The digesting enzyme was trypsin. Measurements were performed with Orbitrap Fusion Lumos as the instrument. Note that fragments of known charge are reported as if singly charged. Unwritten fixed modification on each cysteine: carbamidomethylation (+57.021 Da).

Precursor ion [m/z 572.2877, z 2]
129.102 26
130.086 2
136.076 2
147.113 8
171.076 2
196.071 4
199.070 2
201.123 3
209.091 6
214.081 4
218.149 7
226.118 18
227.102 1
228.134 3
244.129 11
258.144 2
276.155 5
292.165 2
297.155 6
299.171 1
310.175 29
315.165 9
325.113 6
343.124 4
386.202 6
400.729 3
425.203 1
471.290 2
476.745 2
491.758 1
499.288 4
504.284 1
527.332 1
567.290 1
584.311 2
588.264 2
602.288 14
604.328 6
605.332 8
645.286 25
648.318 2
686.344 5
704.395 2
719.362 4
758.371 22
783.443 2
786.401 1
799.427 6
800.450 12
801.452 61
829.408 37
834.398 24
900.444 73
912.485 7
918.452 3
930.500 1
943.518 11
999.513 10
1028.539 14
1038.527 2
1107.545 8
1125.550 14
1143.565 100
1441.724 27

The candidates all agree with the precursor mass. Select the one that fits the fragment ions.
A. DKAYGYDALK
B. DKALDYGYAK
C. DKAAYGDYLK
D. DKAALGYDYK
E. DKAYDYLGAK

D
Totals of matched b and y ions: 6 for A, 7 for B, 8 for C, 14 for D and 7 for E.

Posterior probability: 0.99
Ion assignments: 1143.565: parent, 900.444: y(8), 829.408: y(7), 310.175: y(2), 129.102: y(1)-H2O, 645.286: y(5), 834.398: b(8), 758.371: y(6), 226.118: b(2)-H2O, 1028.539: y(9), 244.129: b(2), 315.165: b(3), 147.113: y(1), 297.155: b(3)-H2O, 386.202: b(4), 499.288: b(5), 588.264: y(4), 471.290: a(5), 136.076: imm(Y), 292.165: y(2)-H2O, 130.086: y(1)-NH3, 425.203: y(3), 227.102: b(2)-NH3